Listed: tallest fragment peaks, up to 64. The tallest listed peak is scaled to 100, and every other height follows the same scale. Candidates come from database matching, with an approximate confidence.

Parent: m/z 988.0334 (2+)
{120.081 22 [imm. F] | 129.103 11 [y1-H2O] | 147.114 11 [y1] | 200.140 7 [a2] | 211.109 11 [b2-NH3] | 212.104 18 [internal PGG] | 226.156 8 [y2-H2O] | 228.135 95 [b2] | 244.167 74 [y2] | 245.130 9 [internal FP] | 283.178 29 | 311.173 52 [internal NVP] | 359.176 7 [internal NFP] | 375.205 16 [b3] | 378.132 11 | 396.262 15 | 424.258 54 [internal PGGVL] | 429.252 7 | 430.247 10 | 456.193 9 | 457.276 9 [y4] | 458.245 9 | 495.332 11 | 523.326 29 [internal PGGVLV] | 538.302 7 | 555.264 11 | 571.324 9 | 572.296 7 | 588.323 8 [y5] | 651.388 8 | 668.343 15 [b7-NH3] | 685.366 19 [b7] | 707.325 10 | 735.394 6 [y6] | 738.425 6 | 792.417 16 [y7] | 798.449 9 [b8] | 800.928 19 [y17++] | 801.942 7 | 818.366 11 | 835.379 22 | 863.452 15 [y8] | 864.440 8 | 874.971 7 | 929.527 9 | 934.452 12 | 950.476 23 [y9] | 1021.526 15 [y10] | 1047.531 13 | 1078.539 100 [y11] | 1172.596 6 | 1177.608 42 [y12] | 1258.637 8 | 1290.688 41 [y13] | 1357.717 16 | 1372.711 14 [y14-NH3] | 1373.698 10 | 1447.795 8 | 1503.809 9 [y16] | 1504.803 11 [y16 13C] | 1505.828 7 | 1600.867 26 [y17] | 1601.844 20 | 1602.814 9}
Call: LNFPGGVLVGASAGFMNVPK [0.99]
Theoretical neutral mass: 1974.0397 Da; Mass error: +6.3 ppm; Neutral mass: 1974.052 Da; Order taken from the database: L1-N2, G5-V7, N17-V18

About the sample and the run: Source species: Saccharomyces cerevisiae. The sample: material: mitochondria; genotype: wild type; method: Orbitrap Exploris 480, DDA positive mode. Protease: trypsin. Fragmentation was done with HCD.